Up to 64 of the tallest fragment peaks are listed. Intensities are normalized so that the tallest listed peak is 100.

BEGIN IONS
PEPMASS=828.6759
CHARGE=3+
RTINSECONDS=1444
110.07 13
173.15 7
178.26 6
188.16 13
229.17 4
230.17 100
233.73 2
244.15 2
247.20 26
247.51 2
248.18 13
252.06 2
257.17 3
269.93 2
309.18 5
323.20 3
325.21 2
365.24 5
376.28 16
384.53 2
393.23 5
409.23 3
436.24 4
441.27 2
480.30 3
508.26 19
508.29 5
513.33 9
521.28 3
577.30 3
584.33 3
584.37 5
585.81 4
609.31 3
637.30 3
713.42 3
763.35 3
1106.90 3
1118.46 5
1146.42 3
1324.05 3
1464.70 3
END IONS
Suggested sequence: (+229.16)-YDEGS(+79.97)GGS(+79.97)GDEGRDEAHK(+229.16)
Est. probability: 99%
Formula: C89[13C]8H150N26[15N]2O44P2
Calculated monoisotopic mass: 2483.0045 Da
Precursor mass error: +0.6 ppm
Explained intensity: 59%
Backbone bonds with an ion: 9 of 17
Organism: Homo sapiens
Neutral mass: 2483.006 Da
Order not shown by the fragments: G4-D10, G12-D14
Ion assignments: 376.28 [y1]; 513.33 [y2]; 257.17 [y2++]; 584.37 [y3]; 713.42 [y4]; 521.28 [y7++]; 585.81 [y8++]; 393.23 [b1]; 508.26 [b2]; 637.30 [b3]; 763.35 [b5-H3PO4]; 365.24 [a1]; 609.31 [a3]; 110.07 [immonium H]; 230.17 [intact tag]

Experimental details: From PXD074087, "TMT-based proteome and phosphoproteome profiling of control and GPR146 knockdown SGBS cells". Sample: Homo sapiens. Sample conditions: strain: SGBS; material: preadipocyte cells; extract: TiO2-enriched phosphopeptides; multiplexed conditions: control and GPR146 knockdown, 3 replicates each. Proteolytic enzyme: trypsin. How were the spectra acquired? On Orbitrap Fusion Lumos, using HCD.